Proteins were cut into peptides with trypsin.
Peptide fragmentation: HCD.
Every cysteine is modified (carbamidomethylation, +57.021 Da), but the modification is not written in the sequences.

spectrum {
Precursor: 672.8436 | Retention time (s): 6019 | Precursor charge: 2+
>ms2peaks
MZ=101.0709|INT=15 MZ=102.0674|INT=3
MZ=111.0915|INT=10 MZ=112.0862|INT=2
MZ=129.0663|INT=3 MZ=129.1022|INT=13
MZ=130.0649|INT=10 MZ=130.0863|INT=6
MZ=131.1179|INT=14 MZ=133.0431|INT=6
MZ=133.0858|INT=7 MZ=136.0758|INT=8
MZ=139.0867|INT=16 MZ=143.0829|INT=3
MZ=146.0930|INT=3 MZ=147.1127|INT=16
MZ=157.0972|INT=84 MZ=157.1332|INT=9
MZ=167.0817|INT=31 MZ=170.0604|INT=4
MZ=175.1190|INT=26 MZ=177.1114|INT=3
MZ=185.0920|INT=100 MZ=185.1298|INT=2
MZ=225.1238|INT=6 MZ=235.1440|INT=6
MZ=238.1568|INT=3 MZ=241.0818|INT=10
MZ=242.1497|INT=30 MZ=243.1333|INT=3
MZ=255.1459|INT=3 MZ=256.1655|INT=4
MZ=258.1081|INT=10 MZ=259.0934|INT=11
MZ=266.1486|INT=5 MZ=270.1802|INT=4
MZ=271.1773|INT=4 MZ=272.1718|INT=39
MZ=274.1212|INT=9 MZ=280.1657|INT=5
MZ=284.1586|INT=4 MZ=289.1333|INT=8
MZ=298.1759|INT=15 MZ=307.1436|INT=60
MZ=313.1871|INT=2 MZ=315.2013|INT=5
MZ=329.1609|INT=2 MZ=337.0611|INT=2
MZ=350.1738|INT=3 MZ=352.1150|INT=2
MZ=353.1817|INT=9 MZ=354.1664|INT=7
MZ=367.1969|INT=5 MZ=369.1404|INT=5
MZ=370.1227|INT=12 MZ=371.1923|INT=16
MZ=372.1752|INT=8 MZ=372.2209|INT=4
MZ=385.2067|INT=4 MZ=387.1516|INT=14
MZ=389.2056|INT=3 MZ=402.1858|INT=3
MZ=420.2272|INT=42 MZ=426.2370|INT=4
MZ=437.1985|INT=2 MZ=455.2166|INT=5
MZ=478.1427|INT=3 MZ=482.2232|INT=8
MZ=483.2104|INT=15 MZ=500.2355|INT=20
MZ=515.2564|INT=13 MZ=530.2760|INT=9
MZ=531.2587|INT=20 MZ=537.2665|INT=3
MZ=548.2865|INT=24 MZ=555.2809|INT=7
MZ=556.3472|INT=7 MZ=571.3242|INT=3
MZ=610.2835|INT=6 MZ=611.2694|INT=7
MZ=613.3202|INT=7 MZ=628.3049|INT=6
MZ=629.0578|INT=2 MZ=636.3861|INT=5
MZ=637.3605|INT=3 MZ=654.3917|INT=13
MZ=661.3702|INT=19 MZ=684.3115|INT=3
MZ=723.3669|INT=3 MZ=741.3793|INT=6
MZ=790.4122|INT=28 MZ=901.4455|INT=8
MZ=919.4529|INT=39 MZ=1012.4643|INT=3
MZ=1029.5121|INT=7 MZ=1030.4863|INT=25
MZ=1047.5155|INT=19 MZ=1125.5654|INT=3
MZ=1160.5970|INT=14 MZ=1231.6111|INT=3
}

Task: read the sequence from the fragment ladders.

The precursor, m/z 672.8436 with charge state 2+, has neutral mass 1343.673 Da.

y ions: C-terminus first, starting mass water plus a proton (19.018):
y1 147.1127: +128.0949 = K
y2 307.1436: +160.0309 = C(+57.02)
y3 420.2272: +113.0836 = L/I
y4 548.2865: +128.0593 = Q
y5 661.3702: +113.0837 = L/I
y6 790.4122: +129.0420 = E
y7 919.4529: +129.0407 = E
y8 1047.5155: +128.0626 = Q
y9 1160.5970: +113.0815 = L/I
Final y -> MH+: 184.08 = tentatively P + S, order unknown

b series, read from the N-terminus, starting from a proton (1.007):
b2 185.0920: +184.0847 = tentatively P + S, order unknown
b3 298.1759: +113.0839 = L/I
b4 426.2370: +128.0611 = Q
b5 555.2809: +129.0439 = E

Together the steps give [gap 184.0847]LQEELQLCK, with each open stretch written as its mass. Leu and Ile weigh the same, so both are written L.

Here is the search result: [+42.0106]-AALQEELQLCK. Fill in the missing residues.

Gap 184.0847 -> [+42.0106]-AA (184.085)
Total: 1343.676 Da calculated, 1343.673 Da from the precursor.

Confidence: very high
Peak annotations:
imm Q: 101.0709
y1-H2O: 129.1022
y1-NH3: 130.0863
imm C(cam): 133.0431
y1: 147.1127
a2: 157.0972
int AL-CO: 157.1332
b2-H2O: 167.0817
b2: 185.0920
int AL: 185.1298
int EL-H2O: 225.1238
int EE-H2O: 241.0818
int LQ: 242.1497
int EL: 243.1333
int QE: 258.1081
int EE: 259.0934
a3: 270.1802
int LC: 274.1212
b3-H2O: 280.1657
y2-H2O: 289.1333
b3: 298.1759
y2: 307.1436
int ALQ: 313.1871
int LQE-H2O: 353.1817
int EEL-H2O: 354.1664
int QEE-H2O: 369.1404
int LQE: 371.1923
int EEL: 372.1752
int QEE: 387.1516
y3: 420.2272
b4: 426.2370
int LQEE: 500.2355
y8-H2O²⁺: 515.2564
y4-H2O: 530.2760
y4-NH3: 531.2587
b5-H2O: 537.2665
y4: 548.2865
b5: 555.2809
y5: 661.3702
y6: 790.4122
y7-H2O: 901.4455
y7: 919.4529
y8-H2O: 1029.5121
y8-NH3: 1030.4863
y8: 1047.5155
y9: 1160.5970